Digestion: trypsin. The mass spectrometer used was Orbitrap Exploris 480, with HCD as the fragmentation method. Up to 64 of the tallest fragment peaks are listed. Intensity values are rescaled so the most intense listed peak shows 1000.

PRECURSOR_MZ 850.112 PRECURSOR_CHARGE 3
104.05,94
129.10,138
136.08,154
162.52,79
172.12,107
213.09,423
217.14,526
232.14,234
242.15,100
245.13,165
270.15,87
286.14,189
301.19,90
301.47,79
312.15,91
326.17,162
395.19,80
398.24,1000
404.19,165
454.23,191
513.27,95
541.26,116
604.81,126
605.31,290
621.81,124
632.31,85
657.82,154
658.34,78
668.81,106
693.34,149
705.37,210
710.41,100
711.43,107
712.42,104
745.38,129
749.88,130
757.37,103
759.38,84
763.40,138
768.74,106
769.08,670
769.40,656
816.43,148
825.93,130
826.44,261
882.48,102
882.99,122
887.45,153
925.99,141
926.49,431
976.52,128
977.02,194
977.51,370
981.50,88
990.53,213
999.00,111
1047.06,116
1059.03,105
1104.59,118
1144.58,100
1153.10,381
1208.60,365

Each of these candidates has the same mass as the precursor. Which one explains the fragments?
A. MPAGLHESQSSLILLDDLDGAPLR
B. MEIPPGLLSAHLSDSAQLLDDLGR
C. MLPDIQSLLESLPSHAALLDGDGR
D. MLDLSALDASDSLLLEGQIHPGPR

MLPDIQSLLESLPSHAALLDGDGR, listed as C.

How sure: 99%
Annotation:
y(2): 232.14
y(4): 404.19
y(6): 632.31
y(7): 745.38
y(8): 816.43
y(9): 887.45
y(12): 1208.60
y(12)^2+: 604.81
y(15)^2+: 769.40
y(16)^2+: 825.93
y(17)^2+: 882.48
y(18)^2+: 925.99
y(22)^3+: 768.74
b(2): 245.13
y(19)-17^2+: 981.50
a(2): 217.14
int LDG: 286.14
int LPD: 326.17
int PDIQ: 454.23
int PDIQS: 541.26
immonium M: 104.05